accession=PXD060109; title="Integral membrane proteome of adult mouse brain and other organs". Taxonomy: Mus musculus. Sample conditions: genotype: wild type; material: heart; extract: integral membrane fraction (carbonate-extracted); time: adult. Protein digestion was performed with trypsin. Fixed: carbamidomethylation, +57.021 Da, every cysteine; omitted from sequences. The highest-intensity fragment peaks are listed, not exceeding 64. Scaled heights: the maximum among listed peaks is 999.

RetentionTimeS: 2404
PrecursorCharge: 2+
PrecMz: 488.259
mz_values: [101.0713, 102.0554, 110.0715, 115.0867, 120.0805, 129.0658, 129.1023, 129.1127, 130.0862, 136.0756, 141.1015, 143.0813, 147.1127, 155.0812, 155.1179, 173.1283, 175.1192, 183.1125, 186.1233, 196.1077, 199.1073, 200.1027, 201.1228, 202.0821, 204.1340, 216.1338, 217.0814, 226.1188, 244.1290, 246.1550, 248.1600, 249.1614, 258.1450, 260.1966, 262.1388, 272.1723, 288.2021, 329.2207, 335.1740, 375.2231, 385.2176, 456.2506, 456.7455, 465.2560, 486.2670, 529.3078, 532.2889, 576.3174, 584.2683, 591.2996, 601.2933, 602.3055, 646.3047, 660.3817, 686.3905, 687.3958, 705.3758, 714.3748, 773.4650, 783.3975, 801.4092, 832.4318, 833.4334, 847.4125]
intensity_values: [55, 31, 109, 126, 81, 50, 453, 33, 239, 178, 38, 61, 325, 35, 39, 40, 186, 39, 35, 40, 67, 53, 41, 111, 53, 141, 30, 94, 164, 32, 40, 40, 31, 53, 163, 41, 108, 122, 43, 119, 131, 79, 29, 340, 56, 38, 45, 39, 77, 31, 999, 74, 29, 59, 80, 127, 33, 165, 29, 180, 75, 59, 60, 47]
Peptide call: RIDTDLS[Formyl]K
Reliability: 0.90
Competing matches: none
Theoretical neutral mass: 974.5033 Da
Cleavages seen: 5 of 7
From protein: Succinate dehydrogenase [ubiquinone] iron-sulfur subunit, mitochondrial (Sdhb, Q9CQA3)
Position in protein: 118-125
Observed mass: 974.503 Da
Peak annotations:
- y1, 147.11
- y2, 262.14
- y3, 375.22
- y5, 591.30
- b3, 385.22
- b4, 486.27
- b5, 601.29
- b6, 714.37
- y1-H2O, 129.10
- y1-NH3, 130.09
- y2-H2O, 244.13
- b5-NH3, 584.27
- a1, 129.11